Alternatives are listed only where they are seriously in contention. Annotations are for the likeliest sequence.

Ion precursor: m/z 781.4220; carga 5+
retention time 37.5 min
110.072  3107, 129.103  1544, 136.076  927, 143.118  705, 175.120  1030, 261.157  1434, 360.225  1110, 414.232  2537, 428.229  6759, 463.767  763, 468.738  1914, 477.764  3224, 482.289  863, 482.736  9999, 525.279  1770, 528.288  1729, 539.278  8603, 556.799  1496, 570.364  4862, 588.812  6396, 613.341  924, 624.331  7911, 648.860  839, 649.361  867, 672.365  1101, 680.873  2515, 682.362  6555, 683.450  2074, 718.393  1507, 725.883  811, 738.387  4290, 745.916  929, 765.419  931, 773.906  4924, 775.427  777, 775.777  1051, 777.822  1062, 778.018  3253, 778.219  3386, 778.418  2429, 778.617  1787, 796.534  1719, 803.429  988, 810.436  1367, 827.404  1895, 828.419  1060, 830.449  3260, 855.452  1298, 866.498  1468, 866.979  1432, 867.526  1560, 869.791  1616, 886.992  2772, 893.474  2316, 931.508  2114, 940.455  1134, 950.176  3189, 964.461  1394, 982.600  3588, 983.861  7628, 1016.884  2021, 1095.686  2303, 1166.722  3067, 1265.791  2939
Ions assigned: 175.120 = y1; 482.289 = y4; 869.791 = y23 3+; 893.474 = y24 3+; 950.176 = y26 3+; 983.861 = y27 3+; 1016.884 = y28 3+; 718.393 = b6; 855.452 = b7; 428.229 = b7 2+; 477.764 = b8 2+; 528.288 = b9 2+; 556.799 = b10 2+; 613.341 = b11 2+; 648.860 = b12 2+; 777.822 = parent-H2O 5+; 778.018 = parent-NH3 5+; 110.072 = imm. H; 136.076 = imm. Y; 649.361 = b12 2+ iso1; 778.219 = parent-NH3 5+ iso1; 778.418 = parent-NH3 5+ iso2; 778.617 = parent-NH3 5+ iso3
Best candidate: LREYVGHVTGLAAEIEELASRDNLRGTEEVLAVHR (90%)
Modified residues: none; Elemental formula: C168H276N52O55; Precursor error: +8.6 ppm; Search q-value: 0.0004; Precursor neutral mass: 3902.074 Da

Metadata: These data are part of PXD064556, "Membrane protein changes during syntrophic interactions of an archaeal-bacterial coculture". The study covers Nitratidesulfovibrio vulgaris str. Hildenborough and Methanococcus maripaludis S2. Conditions of this sample: material: whole cells; medium: CCMA medium, anaerobic, 37 °C; time: stationary phase. The sample was digested using trypsin. Instrument used: Orbitrap Exploris 480. Fragmentation used: HCD.